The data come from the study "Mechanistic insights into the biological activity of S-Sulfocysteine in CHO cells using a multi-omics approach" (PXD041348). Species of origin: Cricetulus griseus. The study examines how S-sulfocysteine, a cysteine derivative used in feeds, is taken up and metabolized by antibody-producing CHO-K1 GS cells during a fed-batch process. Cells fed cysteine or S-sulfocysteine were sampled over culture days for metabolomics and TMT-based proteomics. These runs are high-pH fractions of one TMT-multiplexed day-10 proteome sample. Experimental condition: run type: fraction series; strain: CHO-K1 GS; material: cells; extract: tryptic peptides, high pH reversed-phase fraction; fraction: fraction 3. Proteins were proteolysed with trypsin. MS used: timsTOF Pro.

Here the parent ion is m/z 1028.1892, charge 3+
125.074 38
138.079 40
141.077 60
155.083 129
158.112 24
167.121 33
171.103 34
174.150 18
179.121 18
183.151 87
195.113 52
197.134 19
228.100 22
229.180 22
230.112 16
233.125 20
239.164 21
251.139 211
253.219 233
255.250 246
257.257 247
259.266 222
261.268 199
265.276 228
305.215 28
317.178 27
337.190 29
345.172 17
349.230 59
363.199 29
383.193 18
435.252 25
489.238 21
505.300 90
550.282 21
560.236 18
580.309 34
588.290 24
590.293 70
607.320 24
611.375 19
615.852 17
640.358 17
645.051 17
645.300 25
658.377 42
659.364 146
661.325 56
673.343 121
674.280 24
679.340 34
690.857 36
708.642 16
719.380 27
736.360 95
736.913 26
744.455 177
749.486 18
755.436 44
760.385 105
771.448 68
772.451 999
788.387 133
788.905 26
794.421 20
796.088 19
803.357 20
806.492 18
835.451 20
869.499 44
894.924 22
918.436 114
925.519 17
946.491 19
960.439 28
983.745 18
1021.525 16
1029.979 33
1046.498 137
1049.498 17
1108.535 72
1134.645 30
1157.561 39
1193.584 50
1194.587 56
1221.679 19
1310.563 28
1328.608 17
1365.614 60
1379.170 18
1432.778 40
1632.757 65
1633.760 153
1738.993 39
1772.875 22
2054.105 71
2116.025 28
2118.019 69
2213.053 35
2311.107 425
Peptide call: [TMTpro]-AEPGLPPPASGTAGPLGDFGASASPWAGSR (90%)
PTMs: a TMTpro tag on the N-terminus
Elemental formula: C131[13C]7H209N35[15N]2O43
Precursor mass error: -0.7 ppm
Bond coverage: 14 of 29
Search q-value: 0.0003
Peak annotations: b5 772.451, y25 2311.107, a5 744.455, b4 659.364, y11 1046.498, y16++ 788.387, y6 673.343, y9 918.436, y7 760.385, b2 505.300, y17 1632.757, y14 1365.614, y12 isotope 1194.587, y12 1193.584, b6 869.499, b13-H2O 1432.778, b9 1134.645, PPPA internal 363.199, tag ion 305.215, y12-H2O++ 588.290, b10 1221.679, PLGD internal 383.193, GTA internal 230.112